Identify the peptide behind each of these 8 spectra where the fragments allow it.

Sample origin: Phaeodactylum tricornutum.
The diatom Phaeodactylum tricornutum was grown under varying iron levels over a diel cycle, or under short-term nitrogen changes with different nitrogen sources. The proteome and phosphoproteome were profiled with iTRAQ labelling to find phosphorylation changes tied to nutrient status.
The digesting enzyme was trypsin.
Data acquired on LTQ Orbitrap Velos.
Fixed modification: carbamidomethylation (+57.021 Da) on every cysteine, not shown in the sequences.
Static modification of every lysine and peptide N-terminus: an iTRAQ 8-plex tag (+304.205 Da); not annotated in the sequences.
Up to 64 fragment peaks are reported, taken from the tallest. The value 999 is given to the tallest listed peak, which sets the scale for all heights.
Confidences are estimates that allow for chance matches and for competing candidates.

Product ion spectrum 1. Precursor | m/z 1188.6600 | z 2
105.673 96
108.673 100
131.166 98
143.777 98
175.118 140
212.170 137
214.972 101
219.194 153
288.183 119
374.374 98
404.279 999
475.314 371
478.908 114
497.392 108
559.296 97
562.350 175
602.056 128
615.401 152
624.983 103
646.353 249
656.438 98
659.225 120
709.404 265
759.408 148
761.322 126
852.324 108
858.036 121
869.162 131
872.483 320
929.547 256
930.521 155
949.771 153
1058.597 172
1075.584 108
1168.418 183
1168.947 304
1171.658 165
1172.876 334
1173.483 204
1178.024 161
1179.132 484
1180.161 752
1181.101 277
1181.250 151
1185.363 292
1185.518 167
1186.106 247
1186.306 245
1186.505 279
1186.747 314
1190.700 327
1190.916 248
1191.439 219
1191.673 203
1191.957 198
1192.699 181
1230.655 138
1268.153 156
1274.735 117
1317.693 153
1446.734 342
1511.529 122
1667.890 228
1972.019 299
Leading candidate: VASFYGQFIEGLLSSSPIR as its M+1 isotope, probability 0.99
Fragment assignments:
b1	404.279
precursor-H2O 2+	1179.132
b2	475.314
b10	1446.734
b5	872.483
y18	1972.019
y9	929.547
y6	646.353
b3	562.350
y10	1058.597
y11	1171.658
b9	1317.693
y1	175.118

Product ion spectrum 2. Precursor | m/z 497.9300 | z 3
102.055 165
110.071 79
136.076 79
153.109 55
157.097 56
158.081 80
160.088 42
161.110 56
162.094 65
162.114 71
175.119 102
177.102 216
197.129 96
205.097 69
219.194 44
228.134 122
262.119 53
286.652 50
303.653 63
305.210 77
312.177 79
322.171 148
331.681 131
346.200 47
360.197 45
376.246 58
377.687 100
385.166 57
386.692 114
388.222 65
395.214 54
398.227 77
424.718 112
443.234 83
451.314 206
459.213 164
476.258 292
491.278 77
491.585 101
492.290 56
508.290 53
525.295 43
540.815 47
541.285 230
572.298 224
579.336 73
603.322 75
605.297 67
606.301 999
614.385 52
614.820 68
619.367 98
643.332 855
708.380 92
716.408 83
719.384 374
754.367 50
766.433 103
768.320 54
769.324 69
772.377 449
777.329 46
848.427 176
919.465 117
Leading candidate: ADDIEALM[+15.9949]HR as its M+1 isotope, probability 0.99
Fragment assignments:
b3	606.301
y5	643.332
y6	772.377
b4	719.384
precursor-CH4SO 3+	476.258
y4	572.298
b5	848.427
immonium E	102.055
y3	459.213
y5 2+	322.171
b6	919.465
y6 2+	386.692
y1	175.119
precursor-H2O 3+	491.585
y6-H2O 2+	377.687
y6-CH4SO	708.380
y7 2+	443.234
y2	312.177
immonium H	110.071
b2	491.278
tag ion	305.210
y5-CH4SO	579.336
b1	376.246
y3-CH4SO	395.214
y6-H2O	754.367
y4 2+	286.652

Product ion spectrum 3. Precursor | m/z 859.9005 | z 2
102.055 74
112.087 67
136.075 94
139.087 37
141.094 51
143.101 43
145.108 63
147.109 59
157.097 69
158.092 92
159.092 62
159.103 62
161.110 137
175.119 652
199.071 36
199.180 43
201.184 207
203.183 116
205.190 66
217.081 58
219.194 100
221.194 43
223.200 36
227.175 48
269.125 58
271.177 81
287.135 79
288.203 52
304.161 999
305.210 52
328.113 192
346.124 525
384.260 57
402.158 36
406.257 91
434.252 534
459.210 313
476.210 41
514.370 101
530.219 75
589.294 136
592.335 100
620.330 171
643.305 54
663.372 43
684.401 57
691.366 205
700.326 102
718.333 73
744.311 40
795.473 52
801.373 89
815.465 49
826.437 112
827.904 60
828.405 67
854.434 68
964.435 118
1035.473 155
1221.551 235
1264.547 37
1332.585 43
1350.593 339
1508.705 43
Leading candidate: Q[+0.9840]WAYM[+15.9949]ELGDER, probability 0.99
Precursor mass error: -3.5 ppm
Fragment assignments:
y2	304.161
y1	175.119
b1	434.252
y10-CH4SO	1221.551
b3	691.366
b2	620.330
y9-CH4SO	1035.473
y5	589.294
y8-CH4SO	964.435
a4	826.437
y6-H2O	700.326
a2	592.335
immonium Y	136.075
y1-NH3	158.092
a1	406.257
y7-CH4SO	801.373
y2-NH3	287.135
immonium E	102.055
y6	718.333
b4	854.434
immonium R-NH3	112.087
precursor-CH4SO 2+ M+1	828.405
immonium W	159.092
precursor-CH4SO 2+	827.904
tag ion	305.210
a3	663.372
y4	476.210
y3-NH3	402.158

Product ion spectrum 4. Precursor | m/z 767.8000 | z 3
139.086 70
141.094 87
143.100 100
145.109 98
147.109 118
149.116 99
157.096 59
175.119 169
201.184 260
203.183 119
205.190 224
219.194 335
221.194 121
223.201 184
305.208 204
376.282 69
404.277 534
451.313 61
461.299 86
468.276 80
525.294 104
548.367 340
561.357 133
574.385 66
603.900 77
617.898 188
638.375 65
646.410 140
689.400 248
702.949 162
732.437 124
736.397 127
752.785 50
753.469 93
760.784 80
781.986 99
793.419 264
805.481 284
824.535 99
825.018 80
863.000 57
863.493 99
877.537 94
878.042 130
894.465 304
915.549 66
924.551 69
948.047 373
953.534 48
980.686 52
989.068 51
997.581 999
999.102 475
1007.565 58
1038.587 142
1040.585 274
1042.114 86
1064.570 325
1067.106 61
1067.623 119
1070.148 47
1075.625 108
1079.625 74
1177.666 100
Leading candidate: VGIDKLGITGPSTIYR as its M+3 isotope, probability 0.99
Fragment assignments:
b1	404.277
y15 2+	948.047
y10	1064.570
y8	894.465
y12 2+	805.481
y7	793.419
b4	689.400
b6 2+	617.898
y1	175.119
b8 2+	702.949
b7 2+	646.410
b5 2+	561.357
y6	736.397
y11	1177.666
b10 2+	781.986
b9 2+	753.469
b2	461.299
precursor-H2O 3+	760.784
b13 2+	924.551
a1	376.282
b3	574.385
b13-H2O 2+	915.549
y9	1007.565
y13 2+	863.000

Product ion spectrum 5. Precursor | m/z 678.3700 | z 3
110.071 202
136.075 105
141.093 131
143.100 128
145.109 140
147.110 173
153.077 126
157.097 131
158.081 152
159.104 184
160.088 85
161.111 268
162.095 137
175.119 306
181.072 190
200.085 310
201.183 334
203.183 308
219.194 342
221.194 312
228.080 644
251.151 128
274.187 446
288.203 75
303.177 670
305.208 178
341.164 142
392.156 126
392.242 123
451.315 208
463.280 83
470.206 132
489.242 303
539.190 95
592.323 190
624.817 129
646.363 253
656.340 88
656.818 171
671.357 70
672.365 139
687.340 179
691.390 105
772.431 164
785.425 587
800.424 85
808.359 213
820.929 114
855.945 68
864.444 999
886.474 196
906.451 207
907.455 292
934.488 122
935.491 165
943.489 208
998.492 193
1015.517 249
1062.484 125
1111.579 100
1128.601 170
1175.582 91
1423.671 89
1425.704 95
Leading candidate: SAEVTKGFDAN[+0.9840]GAR as its M+1 isotope, probability 0.70 / something else, probability 0.30
Fragment assignments:
y3	303.177
y1	175.119
y5	489.242
y8	808.359
b3	592.323
b9 2+	772.431
precursor-NH3 3+	672.365
b1	392.242
y13 2+	820.929
b4	691.390
b2	463.280
y10 2+	671.357

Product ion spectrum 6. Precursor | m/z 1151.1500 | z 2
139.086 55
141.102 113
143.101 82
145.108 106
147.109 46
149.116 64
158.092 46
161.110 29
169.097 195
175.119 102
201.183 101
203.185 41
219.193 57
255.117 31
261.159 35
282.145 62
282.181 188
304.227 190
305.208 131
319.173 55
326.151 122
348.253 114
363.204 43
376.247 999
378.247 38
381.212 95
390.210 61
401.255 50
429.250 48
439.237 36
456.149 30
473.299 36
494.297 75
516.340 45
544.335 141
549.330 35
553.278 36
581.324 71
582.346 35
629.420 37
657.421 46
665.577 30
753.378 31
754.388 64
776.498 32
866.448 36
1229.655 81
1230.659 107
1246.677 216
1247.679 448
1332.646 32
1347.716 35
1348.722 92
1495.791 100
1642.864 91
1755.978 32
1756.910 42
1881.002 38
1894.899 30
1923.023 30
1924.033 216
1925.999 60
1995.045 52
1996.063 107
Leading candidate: APALFFTPPSVLSLYASGR as its M+3 isotope, probability 0.99
Fragment assignments:
b1	376.247
y12 M+1	1247.679
y18 M+1	1924.033
y12	1246.677
int. PAL	282.181
b3	544.335
a1	348.253
y12-NH3 M+1	1230.659
y1	175.119
int. PPSV	381.212
y13 M+1	1348.722
y12-NH3	1229.655
int. PPSVL	494.297
int. PPSVLS	581.324
y7 M+1	754.388
int. PPS	282.145
y4	390.210
y3	319.173
int. PALF	429.250
y1-NH3	158.092
b4	657.421
a3	516.340
b2	473.299
y5	553.278
y13	1347.716
y7	753.378
y18	1923.023

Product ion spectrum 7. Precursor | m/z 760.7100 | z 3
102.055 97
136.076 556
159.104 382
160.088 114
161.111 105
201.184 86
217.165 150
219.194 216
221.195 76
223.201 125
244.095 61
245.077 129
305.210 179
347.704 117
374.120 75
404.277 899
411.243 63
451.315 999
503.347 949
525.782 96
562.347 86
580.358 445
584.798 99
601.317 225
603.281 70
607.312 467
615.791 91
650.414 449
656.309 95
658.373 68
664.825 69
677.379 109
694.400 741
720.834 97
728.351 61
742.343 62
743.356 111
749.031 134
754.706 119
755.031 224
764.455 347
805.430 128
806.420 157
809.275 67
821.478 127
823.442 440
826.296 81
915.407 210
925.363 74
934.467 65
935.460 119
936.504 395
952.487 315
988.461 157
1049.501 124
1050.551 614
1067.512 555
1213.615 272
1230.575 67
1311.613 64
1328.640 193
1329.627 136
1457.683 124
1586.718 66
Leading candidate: VVFNGDNYDEENQ[+0.9840]K, probability 0.99
Precursor mass error: -3.8 ppm
Fragment assignments:
y1	451.315
b2	503.347
b1	404.277
y3	694.400
b7	1050.551
immonium Y	136.076
y6	1067.512
b3	650.414
y2	580.358
y4	823.442
b6	936.504
b4	764.455
y5	952.487
b8	1213.615
precursor-NH3 3+	755.031
b9	1328.640
tag ion	305.210
y4-NH3	806.420
int. DE	245.077
y4-H2O	805.430
b5	821.478
b10	1457.683
y6-H2O	1049.501
precursor-H2O 3+	754.706
y5-NH3	935.460
y3 2+	347.704
y3-NH3	677.379
immonium E	102.055
y7 2+	615.791
y2-H2O	562.347
int. DEE	374.120
y7	1230.575
b11	1586.718
y5-H2O	934.467
b9-NH3	1311.613

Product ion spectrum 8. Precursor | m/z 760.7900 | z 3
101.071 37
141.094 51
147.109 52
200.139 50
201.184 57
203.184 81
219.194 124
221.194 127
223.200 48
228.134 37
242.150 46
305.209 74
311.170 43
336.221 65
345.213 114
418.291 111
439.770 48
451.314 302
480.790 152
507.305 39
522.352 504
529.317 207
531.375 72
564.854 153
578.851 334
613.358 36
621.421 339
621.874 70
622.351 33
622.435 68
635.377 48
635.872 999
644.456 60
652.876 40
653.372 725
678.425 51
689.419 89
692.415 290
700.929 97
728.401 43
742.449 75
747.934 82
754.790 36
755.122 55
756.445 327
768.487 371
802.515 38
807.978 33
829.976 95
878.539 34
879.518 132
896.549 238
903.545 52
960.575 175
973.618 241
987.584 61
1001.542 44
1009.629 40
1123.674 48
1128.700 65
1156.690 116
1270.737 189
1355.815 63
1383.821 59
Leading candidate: RLDITGPVNIQFVAK as its M+1 isotope, probability 0.99
Fragment assignments:
b9 2+	635.872
y2	522.352
y4	768.487
y3	621.421
b8 2+	578.851
b11 2+	756.445
y1	451.314
b10 2+	692.415
y5	896.549
b7 2+	529.317
b9	1270.737
b6	960.575
b6 2+	480.790
b13 2+	879.518
b8	1156.690
b3 2+	345.213
b12 2+	829.976
b3	689.419
b11-NH3 2+	747.934
tag ion	305.209
a8	1128.700
b10	1383.821
precursor-NH3 3+ M+1	755.122
b5	903.545
int. NI-CO	200.139
y7	1123.674
int. IQ	242.150
int. PVN	311.170
y6	1009.629
b4	802.515
int. NI	228.134
immonium Q	101.071
precursor-NH3 3+	754.790